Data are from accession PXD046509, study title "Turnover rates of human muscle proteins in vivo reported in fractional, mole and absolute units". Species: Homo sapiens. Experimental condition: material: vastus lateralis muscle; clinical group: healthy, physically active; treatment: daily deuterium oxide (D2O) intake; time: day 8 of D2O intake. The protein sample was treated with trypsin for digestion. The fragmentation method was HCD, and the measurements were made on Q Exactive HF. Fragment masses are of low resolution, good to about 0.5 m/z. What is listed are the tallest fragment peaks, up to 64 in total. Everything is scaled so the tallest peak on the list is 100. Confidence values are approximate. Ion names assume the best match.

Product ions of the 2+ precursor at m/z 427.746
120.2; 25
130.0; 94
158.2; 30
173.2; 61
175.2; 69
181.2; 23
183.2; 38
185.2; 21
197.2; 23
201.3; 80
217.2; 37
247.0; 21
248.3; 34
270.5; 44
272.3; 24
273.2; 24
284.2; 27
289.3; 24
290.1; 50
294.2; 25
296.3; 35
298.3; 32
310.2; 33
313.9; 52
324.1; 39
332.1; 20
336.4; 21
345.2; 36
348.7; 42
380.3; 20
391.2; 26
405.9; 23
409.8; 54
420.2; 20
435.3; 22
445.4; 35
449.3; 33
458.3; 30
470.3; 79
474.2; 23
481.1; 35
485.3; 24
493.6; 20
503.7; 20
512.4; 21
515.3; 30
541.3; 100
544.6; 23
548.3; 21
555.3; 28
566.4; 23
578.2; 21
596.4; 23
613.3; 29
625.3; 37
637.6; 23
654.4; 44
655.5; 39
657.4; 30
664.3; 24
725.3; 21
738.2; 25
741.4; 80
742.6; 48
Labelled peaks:
173.2 → a2
175.2 → y1
183.2 → b2-H2O
294.2 → y2-H2O
541.3 → y4
654.4 → y5
Candidate peptides:
1. AELTKHR (40%)
2. EALTHRK (20%)
More than one peptide fits the precursor and some of the fragments.
Neutral mass: 853.477 Da